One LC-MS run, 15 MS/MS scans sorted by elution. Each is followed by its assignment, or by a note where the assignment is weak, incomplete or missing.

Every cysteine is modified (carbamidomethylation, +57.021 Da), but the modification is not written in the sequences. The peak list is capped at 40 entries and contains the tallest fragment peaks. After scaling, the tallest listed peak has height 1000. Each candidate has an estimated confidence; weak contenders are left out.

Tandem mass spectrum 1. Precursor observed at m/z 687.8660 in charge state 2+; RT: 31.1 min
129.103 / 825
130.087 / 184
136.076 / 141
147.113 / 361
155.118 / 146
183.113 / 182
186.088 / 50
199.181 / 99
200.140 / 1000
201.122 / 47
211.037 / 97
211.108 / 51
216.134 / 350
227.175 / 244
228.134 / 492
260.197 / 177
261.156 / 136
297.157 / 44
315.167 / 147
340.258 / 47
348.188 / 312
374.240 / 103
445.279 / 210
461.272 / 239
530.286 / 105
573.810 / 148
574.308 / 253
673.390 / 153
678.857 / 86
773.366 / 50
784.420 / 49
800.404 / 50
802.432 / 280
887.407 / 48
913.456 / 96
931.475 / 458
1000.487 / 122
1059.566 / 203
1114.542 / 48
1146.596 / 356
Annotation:
* 129.103 = y_1-H2O
* 130.087 = y_1-NH3
* 147.113 = y_1
* 183.113 = int. LS-H2O
* 186.088 = int. AN
* 200.140 = a_2
* 201.122 = int. LS
* 211.108 = b_2-NH3
* 216.134 = int. SK
* 228.134 = b_2
* 260.197 = y_2
* 297.157 = b_3-H2O
* 315.167 = b_3
* 374.240 = y_3
* 445.279 = y_4
* 530.286 = y_9 2+
* 573.810 = y_10 2+
* 574.308 = y_5
* 673.390 = y_6
* 678.857 = prec-NH3 2+
* 784.420 = y_7-H2O
* 800.404 = b_7
* 802.432 = y_7
* 913.456 = y_8-H2O
* 931.475 = y_8
* 1000.487 = b_9
* 1059.566 = y_9
* 1114.542 = b_10
* 1146.596 = y_10
Suggested sequence: NLSKEEVEANIK as its M+1 isotope
How sure: 99%
Other candidates: none found

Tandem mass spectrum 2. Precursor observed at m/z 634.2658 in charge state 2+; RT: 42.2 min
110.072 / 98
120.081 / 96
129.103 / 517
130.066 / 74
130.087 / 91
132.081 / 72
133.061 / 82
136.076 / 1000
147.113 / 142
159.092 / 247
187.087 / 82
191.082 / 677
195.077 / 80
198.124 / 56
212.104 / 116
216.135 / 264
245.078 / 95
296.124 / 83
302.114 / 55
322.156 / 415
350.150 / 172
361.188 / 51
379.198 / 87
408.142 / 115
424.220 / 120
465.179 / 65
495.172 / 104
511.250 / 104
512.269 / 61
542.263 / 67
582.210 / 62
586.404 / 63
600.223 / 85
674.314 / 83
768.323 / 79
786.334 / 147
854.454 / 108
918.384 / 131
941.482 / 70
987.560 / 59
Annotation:
* 133.061 = y_1
* 136.076 = imm Y
* 159.092 = imm W
* 198.124 = int. SK-H2O
* 216.135 = int. SK
* 245.078 = int. DE
* 296.124 = y_2
* 302.114 = int. WD
* 322.156 = a_2
* 350.150 = b_2
* 361.188 = int. YSK-H2O
* 379.198 = int. YSK
* 408.142 = int. DEY
* 424.220 = y_3
* 465.179 = b_3
* 495.172 = int. DEYS
* 511.250 = y_4
* 542.263 = int. YSKY
* 674.314 = y_5
* 786.334 = y_6-NH3
* 918.384 = y_7
Suggested sequence: YWDEYSKYN
How sure: 99%
Other candidates: none found

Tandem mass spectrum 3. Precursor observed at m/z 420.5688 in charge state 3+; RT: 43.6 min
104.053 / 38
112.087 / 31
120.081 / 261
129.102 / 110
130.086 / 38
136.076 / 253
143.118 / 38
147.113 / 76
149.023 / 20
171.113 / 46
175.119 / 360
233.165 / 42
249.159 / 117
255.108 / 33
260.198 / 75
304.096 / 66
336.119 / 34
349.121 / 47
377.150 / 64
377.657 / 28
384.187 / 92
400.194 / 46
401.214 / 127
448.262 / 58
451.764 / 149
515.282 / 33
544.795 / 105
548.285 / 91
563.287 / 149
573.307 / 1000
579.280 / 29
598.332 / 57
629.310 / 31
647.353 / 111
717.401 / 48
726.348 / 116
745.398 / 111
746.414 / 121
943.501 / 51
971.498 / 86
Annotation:
* 112.087 = imm R-NH3
* 120.081 = imm F
* 143.118 = a_2
* 171.113 = b_2
* 175.119 = y_1
* 384.187 = y_3-NH3
* 400.194 = int. GADR
* 401.214 = y_3
* 451.764 = y_7 2+
* 544.795 = y_9 2+
* 548.285 = y_4
* 573.307 = y_10 2+
* 647.353 = y_5
* 746.414 = y_6
Suggested sequence: IGADRVVFPER as its M+1 isotope
How sure: 99%
Other candidates: none found

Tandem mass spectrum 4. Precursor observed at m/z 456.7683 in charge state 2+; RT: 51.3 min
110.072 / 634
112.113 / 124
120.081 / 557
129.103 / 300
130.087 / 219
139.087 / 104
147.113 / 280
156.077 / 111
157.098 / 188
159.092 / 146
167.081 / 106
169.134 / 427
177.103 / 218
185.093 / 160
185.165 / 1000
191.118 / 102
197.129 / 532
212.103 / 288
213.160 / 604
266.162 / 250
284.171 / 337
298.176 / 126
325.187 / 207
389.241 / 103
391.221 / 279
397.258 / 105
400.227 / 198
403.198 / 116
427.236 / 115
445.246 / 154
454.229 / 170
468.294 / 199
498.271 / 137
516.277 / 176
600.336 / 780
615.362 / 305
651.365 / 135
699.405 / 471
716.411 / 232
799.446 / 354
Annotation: -
Suggested sequence: no peptide assigned

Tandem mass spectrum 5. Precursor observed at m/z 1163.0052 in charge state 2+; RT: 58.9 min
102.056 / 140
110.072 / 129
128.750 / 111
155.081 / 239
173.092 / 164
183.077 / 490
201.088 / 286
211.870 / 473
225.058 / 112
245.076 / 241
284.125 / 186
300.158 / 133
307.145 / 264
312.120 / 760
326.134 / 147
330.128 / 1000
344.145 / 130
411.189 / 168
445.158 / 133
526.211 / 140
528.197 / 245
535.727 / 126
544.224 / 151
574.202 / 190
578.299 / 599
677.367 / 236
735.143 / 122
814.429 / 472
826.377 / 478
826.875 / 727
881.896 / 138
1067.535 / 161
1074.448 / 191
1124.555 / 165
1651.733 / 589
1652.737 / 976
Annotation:
* 102.056 = a_1
* 110.072 = imm H
* 155.081 = int. PG
* 173.092 = a_2
* 183.077 = b_2-H2O
* 201.088 = b_2
* 245.076 = int. DE
* 284.125 = int. EPG
* 300.158 = int. AEV
* 307.145 = y_2
* 312.120 = b_3-H2O
* 326.134 = int. EVD-H2O
* 330.128 = b_3
* 344.145 = int. EVD
* 411.189 = b_4-H2O
* 526.211 = b_5-H2O
* 528.197 = int. PGEED
* 544.224 = b_5
* 578.299 = y_5
* 677.367 = y_6
* 814.429 = y_7
* 826.377 = y_14 2+
* 826.875 = y_14 2+ isotope
* 881.896 = y_15-H2O 2+
* 1124.555 = y_9
* 1651.733 = y_14
* 1652.737 = y_14 isotope
Suggested sequence: EAEVDEPGEEDFYHVGTICK as its M+1 isotope
How sure: 90%
Other candidates: none found

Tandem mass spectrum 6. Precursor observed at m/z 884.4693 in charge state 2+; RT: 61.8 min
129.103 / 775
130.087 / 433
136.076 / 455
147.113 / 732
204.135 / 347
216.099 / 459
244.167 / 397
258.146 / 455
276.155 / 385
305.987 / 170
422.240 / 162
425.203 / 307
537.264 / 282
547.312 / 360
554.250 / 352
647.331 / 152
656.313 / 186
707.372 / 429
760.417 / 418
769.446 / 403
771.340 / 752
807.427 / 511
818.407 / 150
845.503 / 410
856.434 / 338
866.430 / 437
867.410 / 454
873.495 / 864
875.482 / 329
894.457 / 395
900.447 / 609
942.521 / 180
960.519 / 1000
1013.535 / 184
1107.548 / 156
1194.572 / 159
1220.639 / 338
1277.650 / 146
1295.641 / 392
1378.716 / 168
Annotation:
* 129.103 = y_1-H2O
* 130.087 = y_1-NH3
* 136.076 = imm Y
* 147.113 = y_1
* 258.146 = y_2-H2O
* 276.155 = y_2
* 547.312 = y_5
* 647.331 = b_5
* 760.417 = b_6
* 807.427 = y_7
* 845.503 = a_7
* 873.495 = b_7
* 894.457 = y_8
* 942.521 = b_8-H2O
* 960.519 = b_8
* 1220.639 = b_10
* 1277.650 = b_11
* 1378.716 = b_12
Suggested sequence: RNNVYLISPYGTLEK as its M+1 isotope
How sure: 90%
Other candidates: none found

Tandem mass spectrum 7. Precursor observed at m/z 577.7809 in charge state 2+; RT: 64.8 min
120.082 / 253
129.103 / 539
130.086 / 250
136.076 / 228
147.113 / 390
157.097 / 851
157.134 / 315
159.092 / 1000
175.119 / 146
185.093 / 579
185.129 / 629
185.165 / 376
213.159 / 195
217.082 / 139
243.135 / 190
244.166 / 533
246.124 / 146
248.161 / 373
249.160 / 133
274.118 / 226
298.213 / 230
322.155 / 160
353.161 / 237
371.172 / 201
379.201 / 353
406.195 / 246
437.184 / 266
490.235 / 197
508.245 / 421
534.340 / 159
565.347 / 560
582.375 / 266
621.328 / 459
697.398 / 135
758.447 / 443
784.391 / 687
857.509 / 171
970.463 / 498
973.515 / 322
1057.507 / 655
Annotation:
* 129.103 = y_1-H2O
* 130.086 = y_1-NH3
* 136.076 = imm Y
* 147.113 = y_1
* 157.097 = a_2
* 159.092 = imm W
* 185.093 = b_2
* 243.135 = int. IE
* 246.124 = int. SW-CO
* 248.161 = y_2
* 274.118 = int. SW
* 353.161 = b_3-H2O
* 371.172 = b_3
* 379.201 = y_3
* 406.195 = int. YIE
* 437.184 = int. SWY
* 490.235 = y_4-H2O
* 508.245 = y_4
* 621.328 = y_5
* 784.391 = y_6
* 970.463 = y_7
* 1057.507 = y_8
Suggested sequence: PSWYIEMTK
How sure: 99%
Other candidates: none found

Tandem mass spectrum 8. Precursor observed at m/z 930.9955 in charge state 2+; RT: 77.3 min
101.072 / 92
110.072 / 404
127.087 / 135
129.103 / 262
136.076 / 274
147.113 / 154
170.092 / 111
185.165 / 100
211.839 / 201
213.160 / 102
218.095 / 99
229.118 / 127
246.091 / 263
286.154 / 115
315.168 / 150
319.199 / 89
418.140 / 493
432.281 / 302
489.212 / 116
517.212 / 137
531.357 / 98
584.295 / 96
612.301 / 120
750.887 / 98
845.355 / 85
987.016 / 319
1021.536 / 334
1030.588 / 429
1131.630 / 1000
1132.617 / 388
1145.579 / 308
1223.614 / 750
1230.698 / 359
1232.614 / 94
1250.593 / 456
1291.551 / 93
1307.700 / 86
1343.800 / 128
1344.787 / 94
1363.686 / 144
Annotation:
* 129.103 = y_1-H2O
* 147.113 = y_1
* 218.095 = a_2
* 246.091 = b_2
* 315.168 = int. VTGG
* 319.199 = y_3
* 418.140 = b_4
* 432.281 = y_4
* 489.212 = a_5
* 517.212 = b_5
* 531.357 = y_5
* 1030.588 = y_12
* 1131.630 = y_13
* 1230.698 = y_14
* 1343.800 = y_15
Suggested sequence: NMGDVLVTGGTGGVAVIATK as its M+1 isotope
How sure: 99%
Other candidates: none found

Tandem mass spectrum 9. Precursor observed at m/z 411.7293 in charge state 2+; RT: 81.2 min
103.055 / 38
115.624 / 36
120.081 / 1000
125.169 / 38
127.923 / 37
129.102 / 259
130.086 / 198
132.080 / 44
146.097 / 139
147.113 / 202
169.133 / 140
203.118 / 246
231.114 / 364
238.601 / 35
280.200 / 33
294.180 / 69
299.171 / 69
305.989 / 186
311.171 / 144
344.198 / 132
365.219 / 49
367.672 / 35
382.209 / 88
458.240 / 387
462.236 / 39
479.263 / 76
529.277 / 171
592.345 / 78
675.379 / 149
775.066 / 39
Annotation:
* 120.081 = imm F
* 129.102 = y_1-H2O
* 130.086 = y_1-NH3
* 146.097 = a_1
* 147.113 = y_1
* 203.118 = a_2
* 231.114 = b_2
* 294.180 = y_2
* 299.171 = int. LNA
* 344.198 = b_3
* 365.219 = y_3
* 458.240 = b_4
* 462.236 = y_4-NH3
* 479.263 = y_4
* 529.277 = b_5
* 592.345 = y_5
Suggested sequence: [+26.0157]-FGLNAFK
How sure: 75%
Other candidates: something unlisted, 25%

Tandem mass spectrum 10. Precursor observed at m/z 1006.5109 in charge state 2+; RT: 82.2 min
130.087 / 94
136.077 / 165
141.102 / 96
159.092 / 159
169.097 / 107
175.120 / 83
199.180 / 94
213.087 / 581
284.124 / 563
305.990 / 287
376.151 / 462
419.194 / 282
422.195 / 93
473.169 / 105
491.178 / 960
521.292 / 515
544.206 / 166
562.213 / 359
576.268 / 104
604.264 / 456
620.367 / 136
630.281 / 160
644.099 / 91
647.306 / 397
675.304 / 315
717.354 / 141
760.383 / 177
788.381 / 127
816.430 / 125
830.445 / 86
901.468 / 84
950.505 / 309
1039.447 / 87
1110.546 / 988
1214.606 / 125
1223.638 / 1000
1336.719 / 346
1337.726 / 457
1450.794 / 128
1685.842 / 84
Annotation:
* 130.087 = y_1-NH3
* 136.077 = imm Y
* 141.102 = a_2
* 169.097 = b_2
* 213.087 = int. PD
* 284.124 = b_3
* 376.151 = int. PDY
* 491.178 = int. PDYD
* 521.292 = y_5
* 544.206 = b_5-H2O
* 562.213 = b_5
* 604.264 = int. PDYDL
* 620.367 = y_6
* 647.306 = a_6
* 675.304 = b_6
* 760.383 = a_7
* 788.381 = b_7
* 901.468 = b_8
* 950.505 = y_9
* 1110.546 = y_10
* 1223.638 = y_11
* 1336.719 = y_12
* 1337.726 = y_12 isotope
Suggested sequence: APDYDLIICTTQVSSSIK as its M+1 isotope
How sure: 99%
Other candidates: none found

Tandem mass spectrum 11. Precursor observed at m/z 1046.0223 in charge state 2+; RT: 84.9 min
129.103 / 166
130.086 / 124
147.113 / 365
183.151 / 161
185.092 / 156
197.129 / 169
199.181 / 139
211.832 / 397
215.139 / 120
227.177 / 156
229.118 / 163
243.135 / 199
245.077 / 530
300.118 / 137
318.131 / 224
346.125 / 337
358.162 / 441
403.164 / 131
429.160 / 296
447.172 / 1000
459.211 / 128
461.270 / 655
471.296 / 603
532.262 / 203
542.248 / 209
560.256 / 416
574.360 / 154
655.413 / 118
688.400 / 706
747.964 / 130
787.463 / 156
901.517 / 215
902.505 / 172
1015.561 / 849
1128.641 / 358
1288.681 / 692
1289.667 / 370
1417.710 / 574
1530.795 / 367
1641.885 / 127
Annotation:
* 129.103 = y_1-H2O
* 130.086 = y_1-NH3
* 147.113 = y_1
* 185.092 = b_2-H2O
* 199.181 = int. IL-CO
* 215.139 = int. EI-CO
* 227.177 = int. IL
* 243.135 = int. EI
* 245.077 = int. DE
* 300.118 = b_3-H2O
* 318.131 = b_3
* 346.125 = int. TDE
* 358.162 = int. DEI
* 403.164 = int. LEC
* 429.160 = b_4-H2O
* 447.172 = b_4
* 459.211 = int. TDEI
* 461.270 = y_4
* 532.262 = a_5
* 542.248 = b_5-H2O
* 560.256 = b_5
* 574.360 = y_5
* 688.400 = y_6
* 787.463 = y_7
* 901.517 = y_8
* 1015.561 = y_9
* 1128.641 = y_10
* 1288.681 = y_11
* 1417.710 = y_12
* 1530.795 = y_13
Suggested sequence: TTDEILECINNVNINSIK as its M+1 isotope
How sure: 99%
Other candidates: none found

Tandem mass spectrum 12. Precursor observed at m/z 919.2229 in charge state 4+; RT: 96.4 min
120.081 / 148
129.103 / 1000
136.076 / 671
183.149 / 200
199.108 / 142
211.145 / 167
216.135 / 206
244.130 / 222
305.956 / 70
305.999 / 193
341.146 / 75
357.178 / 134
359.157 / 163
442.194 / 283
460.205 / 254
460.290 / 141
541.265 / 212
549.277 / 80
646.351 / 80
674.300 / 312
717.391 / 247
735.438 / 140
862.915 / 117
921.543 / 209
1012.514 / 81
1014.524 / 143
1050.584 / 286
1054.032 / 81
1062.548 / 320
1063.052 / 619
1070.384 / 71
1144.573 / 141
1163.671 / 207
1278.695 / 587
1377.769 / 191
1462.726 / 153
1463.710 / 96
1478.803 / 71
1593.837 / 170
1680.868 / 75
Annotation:
* 120.081 = imm F
* 136.076 = imm Y
* 199.108 = b_2-NH3
* 216.135 = b_2
* 357.178 = int. VAAD
* 359.157 = int. AADT
* 460.290 = y_4
* 549.277 = int. PSGGLH
* 646.351 = y_6
* 717.391 = y_7
* 1054.032 = y_21-NH3 2+
* 1062.548 = y_21 2+
* 1063.052 = y_21 2+ isotope
* 1462.726 = y_14
Suggested sequence: SKPSFYVTTPIYYPSGGLHIGHTYSTVAADTIAR as its M+3 isotope
How sure: 60%
Other candidates: something unlisted, 40%

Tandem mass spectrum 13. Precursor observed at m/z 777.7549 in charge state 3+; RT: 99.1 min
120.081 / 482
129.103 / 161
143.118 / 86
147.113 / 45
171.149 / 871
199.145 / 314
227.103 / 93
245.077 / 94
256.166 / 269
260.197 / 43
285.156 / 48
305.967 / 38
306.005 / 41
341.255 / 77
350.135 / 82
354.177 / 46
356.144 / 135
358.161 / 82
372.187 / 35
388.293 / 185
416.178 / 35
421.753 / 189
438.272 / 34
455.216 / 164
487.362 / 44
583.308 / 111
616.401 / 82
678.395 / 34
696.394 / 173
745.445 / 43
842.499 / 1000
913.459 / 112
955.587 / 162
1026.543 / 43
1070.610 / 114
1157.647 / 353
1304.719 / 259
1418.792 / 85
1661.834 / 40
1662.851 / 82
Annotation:
* 120.081 = imm F
* 129.103 = y_1-H2O
* 147.113 = y_1
* 171.149 = a_2
* 199.145 = b_2
* 227.103 = int. PE
* 245.077 = int. DE
* 256.166 = b_3
* 260.197 = y_2
* 285.156 = int. GLN
* 341.255 = int. VKL
* 350.135 = int. FSD
* 356.144 = int. PEE
* 358.161 = int. DEL
* 372.187 = int. GLNS
* 388.293 = y_3
* 416.178 = int. NSVD
* 421.753 = y_7 2+
* 455.216 = int. DIPE
* 487.362 = y_4
* 583.308 = int. PEEVK
* 616.401 = y_5
* 696.394 = int. PEEVKL
* 745.445 = y_6
* 842.499 = y_7
* 913.459 = b_9
* 955.587 = y_8
* 1026.543 = b_10
* 1070.610 = y_9
* 1157.647 = y_10
* 1304.719 = y_11
Suggested sequence: VVGLNSVDELFSDIPEEVKLK as its M+1 isotope
How sure: 99%
Other candidates: none found

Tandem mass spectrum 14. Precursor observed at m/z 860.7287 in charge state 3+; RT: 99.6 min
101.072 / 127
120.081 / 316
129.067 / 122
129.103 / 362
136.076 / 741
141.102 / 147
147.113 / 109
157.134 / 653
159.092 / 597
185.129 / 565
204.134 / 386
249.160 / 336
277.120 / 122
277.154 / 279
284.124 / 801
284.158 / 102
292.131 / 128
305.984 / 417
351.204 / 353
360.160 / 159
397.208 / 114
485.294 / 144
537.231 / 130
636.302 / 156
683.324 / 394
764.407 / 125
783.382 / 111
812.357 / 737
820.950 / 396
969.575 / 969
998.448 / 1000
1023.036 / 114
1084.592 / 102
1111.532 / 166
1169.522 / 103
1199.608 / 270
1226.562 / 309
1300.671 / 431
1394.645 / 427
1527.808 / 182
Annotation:
* 101.072 = imm Q
* 120.081 = imm F
* 129.103 = y_1-H2O
* 136.076 = imm Y
* 147.113 = y_1
* 159.092 = imm W
* 204.134 = y_2
* 249.160 = a_2
* 277.120 = int. FE
* 277.154 = b_2
* 284.124 = int. PAD
* 351.204 = y_3
* 397.208 = int. PADL
* 683.324 = y_6
* 812.357 = y_7
* 998.448 = y_8
* 1111.532 = y_9
* 1226.562 = y_10
* 1394.645 = y_12
Suggested sequence: YLM[+15.9949]EVFEEQPADLWESNMFGK as its M+1 isotope
How sure: 90%
Other candidates: none found

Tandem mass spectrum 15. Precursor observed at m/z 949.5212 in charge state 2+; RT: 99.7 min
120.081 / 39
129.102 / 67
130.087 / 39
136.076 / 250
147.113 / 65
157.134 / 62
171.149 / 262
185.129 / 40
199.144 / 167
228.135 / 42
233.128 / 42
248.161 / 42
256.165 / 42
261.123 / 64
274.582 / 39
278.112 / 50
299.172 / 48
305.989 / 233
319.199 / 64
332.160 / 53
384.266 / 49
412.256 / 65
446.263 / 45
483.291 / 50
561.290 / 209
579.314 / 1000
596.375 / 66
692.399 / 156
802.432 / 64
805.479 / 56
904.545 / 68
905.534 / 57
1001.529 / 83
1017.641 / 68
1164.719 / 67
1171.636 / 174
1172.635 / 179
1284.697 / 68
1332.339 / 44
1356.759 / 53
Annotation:
* 120.081 = imm F
* 129.102 = y_1-H2O
* 130.087 = y_1-NH3
* 136.076 = imm Y
* 147.113 = y_1
* 171.149 = a_2
* 199.144 = b_2
* 233.128 = int. PY-CO
* 248.161 = y_2
* 261.123 = int. PY
* 319.199 = y_3
* 332.160 = int. PYA
* 579.314 = y_5
* 692.399 = y_6
* 805.479 = y_7
* 904.545 = y_8
* 1017.641 = y_9
* 1164.719 = y_10
Suggested sequence: VVYN[+0.9840]GEAFLVLIPYATK
How sure: 85%
Other candidates: something unlisted, 15%

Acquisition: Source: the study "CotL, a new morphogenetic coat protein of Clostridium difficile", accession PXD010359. The analysed material came from Clostridioides difficile 630. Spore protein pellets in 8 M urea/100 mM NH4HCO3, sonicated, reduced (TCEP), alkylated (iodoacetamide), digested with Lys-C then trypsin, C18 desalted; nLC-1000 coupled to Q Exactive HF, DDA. Sample details: strain: 630; material: spores; extract: total spore proteins, urea 8 M. Peptides were generated by digestion with trypsin. Spectra were recorded on Q Exactive HF using HCD fragmentation.